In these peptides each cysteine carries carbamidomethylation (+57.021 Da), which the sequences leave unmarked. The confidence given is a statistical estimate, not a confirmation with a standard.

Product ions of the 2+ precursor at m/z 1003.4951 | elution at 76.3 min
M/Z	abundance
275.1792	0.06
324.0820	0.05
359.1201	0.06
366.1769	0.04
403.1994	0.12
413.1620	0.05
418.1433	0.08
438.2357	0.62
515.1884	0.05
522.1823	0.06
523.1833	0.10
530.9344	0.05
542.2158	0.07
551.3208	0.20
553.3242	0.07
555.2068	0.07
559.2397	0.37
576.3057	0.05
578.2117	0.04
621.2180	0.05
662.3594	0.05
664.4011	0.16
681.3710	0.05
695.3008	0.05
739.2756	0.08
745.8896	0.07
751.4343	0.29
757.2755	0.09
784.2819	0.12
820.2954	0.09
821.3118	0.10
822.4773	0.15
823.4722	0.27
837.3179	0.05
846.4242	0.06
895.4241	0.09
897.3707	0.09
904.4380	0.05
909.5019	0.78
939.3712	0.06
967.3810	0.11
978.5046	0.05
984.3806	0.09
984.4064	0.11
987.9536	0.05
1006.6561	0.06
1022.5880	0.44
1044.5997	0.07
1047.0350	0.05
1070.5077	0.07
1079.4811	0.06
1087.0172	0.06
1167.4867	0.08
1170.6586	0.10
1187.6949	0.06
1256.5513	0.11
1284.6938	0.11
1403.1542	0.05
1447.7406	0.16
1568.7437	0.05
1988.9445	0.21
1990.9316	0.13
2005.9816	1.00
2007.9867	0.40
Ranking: {"TVDNEYDFLSASLIYQK": "high"}
Molecular formula: C91H136N20O31 | Error: +3.8 ppm | Explained intensity: 59% | Cleavages seen: 10 of 16 | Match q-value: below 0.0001 | Precursor neutral mass: 2004.976 Da | Order not shown by the fragments: T1-E5, Y15-K17
Assignments: 359.1201 = internal DNE | 413.1620 = b4-NH3 | 438.2357 = y3 | 522.1823 = internal DNEY | 542.2158 = b5-NH3 | 551.3208 = y4 | 555.2068 = internal EYDF | 559.2397 = b5 | 664.4011 = y5 | 751.4343 = y6 | 820.2954 = b7-NH3 | 822.4773 = y7 | 837.3179 = b7 | 909.5019 = y8 | 967.3810 = b8-NH3 | 984.4064 = b8 | 1022.5880 = y9 | 1079.4811 = b9-H2O | 1167.4867 = b10-NH3 | 1284.6938 = y11 | 1447.7406 = y12 | 1568.7437 = b14 | 2005.9816 = p

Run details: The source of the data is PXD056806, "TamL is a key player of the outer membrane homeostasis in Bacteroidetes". This one is from Flavobacterium johnsoniae. Sample details: medium: CYE medium. Enzyme used for proteolysis: trypsin. Mass spectrometer used: timsTOF Pro.